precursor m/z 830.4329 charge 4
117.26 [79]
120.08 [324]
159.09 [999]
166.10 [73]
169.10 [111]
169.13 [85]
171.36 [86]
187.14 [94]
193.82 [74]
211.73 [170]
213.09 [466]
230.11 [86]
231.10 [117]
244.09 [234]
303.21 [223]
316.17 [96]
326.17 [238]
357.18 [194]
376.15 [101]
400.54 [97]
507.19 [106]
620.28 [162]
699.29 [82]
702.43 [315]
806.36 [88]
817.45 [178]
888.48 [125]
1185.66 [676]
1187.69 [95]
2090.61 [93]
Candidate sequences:
* ETLPDYMIPAFWVTLNELPVTAN[Deamidated]GKVDRK - low, 60%
Assignments:
117.26 [79] [?]
120.08 [324] [Imm-F]
159.09 [999] [Imm-W]
166.10 [73] [?]
169.10 [111] [internal PA]
169.13 [85] [?]
171.36 [86] [?]
187.14 [94] [?]
193.82 [74] [?]
211.73 [170] [?]
213.09 [466] [b2-H2O]
230.11 [86] [?]
231.10 [117] [b2]
244.09 [234] [internal NE]
303.21 [223] [y2]
316.17 [96] [internal PAF]
326.17 [238] [b3-H2O]
357.18 [194] [internal LNE]
376.15 [101] [internal PDY]
400.54 [97] [?]
507.19 [106] [internal PDYM]
620.28 [162] [?]
699.29 [82] [?]
702.43 [315] [y6]
806.36 [88] [?]
817.45 [178] [y7]
888.48 [125] [y8]
1185.66 [676] [y11]
1187.69 [95] [?]
2090.61 [93] [?]

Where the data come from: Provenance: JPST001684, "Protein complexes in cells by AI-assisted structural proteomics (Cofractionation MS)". Derived from Bacillus subtilis subsp. subtilis str. 168. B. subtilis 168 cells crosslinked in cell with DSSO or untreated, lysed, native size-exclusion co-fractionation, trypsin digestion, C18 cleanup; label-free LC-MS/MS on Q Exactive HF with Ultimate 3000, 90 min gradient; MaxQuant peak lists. Experimental condition: strain: 168. The digesting enzyme was trypsin.